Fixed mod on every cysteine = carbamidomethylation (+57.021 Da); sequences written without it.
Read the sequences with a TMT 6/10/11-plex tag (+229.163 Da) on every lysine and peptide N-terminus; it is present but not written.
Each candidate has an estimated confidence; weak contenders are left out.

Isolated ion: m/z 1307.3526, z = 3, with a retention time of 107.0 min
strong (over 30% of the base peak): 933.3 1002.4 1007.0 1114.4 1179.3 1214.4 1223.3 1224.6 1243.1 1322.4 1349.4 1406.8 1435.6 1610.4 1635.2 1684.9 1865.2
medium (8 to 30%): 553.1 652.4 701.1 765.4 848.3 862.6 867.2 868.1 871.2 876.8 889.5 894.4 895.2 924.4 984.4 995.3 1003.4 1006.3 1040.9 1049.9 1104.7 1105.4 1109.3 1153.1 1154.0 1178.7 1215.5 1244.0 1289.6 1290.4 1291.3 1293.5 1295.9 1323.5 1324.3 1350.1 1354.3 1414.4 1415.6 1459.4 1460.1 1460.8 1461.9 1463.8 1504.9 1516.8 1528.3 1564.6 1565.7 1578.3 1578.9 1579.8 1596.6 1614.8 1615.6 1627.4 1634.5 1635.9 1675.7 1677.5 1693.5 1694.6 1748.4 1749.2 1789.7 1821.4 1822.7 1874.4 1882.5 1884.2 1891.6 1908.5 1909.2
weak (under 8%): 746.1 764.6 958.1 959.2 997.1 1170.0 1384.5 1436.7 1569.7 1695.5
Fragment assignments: y4 553.1, b5 701.1, b7-H2O 871.2, b7 889.5, y7 894.4, b16^2+ 933.3, b8-H2O 984.4, y8 995.3, b8 1002.4, b8 iso1 1003.4, b17^2+ 1007.0, b18-H2O^2+ 1040.9, b18^2+ 1049.9, y9 1109.3, b19^2+ 1114.4, b20^2+ 1178.7, b10 1214.4, b10 iso1 1215.5, y10 1223.3, b21^2+ 1243.1, y11 1322.4, y11 iso1 1323.5, b23^2+ 1349.4, y12 1435.6, y12 iso1 1436.7, y25^2+ 1459.4, y13 1564.6, y13 iso1 1565.7, b27^2+ 1578.3, y28^2+ 1610.4, b14 1614.8, b14 iso1 1615.6, b28^2+ 1635.2, b29^2+ 1684.9, y14 1693.5, y14 iso1 1694.6, b30^2+ 1748.4
Proposed sequence: LSGLTSTLPDTVLSHLFSQEELVNNTELVQSYR
Est. probability: 0.99
Runners-up: none
Formula: C170[13C]4H280N43[15N]O58 | Calculated mass: 3919.0418 Da | Matched intensity: 54% | Bond coverage: 20 of 32 | Organism: Mus musculus | Measured neutral mass: 3919.036 Da | Stretches of unproven order: L1-T5, S6-T7, P9-D10, T11-S14, H15-L16, S31-R33

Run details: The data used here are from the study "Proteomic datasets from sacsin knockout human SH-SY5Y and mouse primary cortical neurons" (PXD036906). The sample material stems from Mus musculus. The digesting enzyme was trypsin. MS2 fragmentation method: CID. Fragment tolerance: 0.5 m/z.